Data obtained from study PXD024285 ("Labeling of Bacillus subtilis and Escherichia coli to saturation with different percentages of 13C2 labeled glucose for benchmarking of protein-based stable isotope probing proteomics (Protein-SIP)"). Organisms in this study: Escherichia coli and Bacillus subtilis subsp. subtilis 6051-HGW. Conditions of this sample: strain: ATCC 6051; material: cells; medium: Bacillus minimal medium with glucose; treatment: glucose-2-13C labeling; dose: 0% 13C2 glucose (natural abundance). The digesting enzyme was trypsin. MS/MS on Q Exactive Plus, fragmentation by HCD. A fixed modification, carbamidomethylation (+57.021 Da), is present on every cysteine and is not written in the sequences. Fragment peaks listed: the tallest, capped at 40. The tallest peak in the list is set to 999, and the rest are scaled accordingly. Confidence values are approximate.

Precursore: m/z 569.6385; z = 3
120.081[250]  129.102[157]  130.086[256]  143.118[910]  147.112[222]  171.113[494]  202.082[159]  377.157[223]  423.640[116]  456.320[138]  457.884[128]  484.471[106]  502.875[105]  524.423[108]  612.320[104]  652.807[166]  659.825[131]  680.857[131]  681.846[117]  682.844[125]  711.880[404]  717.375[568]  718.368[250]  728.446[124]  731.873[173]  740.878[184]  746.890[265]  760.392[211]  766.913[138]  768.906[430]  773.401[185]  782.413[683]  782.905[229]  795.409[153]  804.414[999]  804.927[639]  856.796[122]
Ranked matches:
- VANSITELIGNTPIVK plus a calcium ion in place of two protons (+37.947 Da), site not determined: possible
Neutral mass: 1705.894 Da
Explained peaks:
m/z 129.102: y1-H2O
m/z 130.086: y1-NH3
m/z 143.118: a2
m/z 147.112: y1
m/z 171.113: b2
m/z 202.082: internal NS
m/z 456.320: y4
m/z 711.880: y13++
m/z 760.392: y14-NH3++
m/z 768.906: y14++
m/z 795.409: y15-H2O++
m/z 804.414: y15++